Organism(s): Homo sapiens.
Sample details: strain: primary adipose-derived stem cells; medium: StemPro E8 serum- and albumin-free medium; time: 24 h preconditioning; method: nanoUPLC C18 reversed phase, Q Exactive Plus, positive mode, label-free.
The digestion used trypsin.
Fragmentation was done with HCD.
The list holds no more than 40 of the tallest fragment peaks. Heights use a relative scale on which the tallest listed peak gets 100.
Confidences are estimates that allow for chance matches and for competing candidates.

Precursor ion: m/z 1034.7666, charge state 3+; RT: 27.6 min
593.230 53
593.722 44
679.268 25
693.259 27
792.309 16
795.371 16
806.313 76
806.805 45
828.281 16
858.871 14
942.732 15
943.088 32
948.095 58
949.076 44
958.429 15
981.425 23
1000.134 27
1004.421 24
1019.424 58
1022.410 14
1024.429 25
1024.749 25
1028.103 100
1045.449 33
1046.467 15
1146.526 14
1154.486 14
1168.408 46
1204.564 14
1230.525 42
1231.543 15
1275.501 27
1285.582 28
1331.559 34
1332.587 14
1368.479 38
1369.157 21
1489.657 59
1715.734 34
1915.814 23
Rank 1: C[Carbamidomethyl]DN[Deamidated]C[Carbamidomethyl]RRPGGEPSPEGTTGQSYNQYSQR
Certainty: 0.40
Close rivals: C[Carbamidomethyl]DNC[Carbamidomethyl]RRPGGEPSPEGTTGQ[Deamidated]SYNQYSQR (confidence 0.15); none of these (confidence 0.45)
The doubt is over which residue is modified.
Observed mass: 3101.278 Da
Identified fragments for the first candidate: b10-18^2 at 593.230 | b10-17^2 at 593.722 | y6 at 795.371 | y7 at 958.429 | y26^3 at 981.425 | y8 at 1045.449 | b21^2 at 1154.486 | y10 at 1230.525 | b23^2 at 1275.501 | y13 at 1489.657 | y15 at 1715.734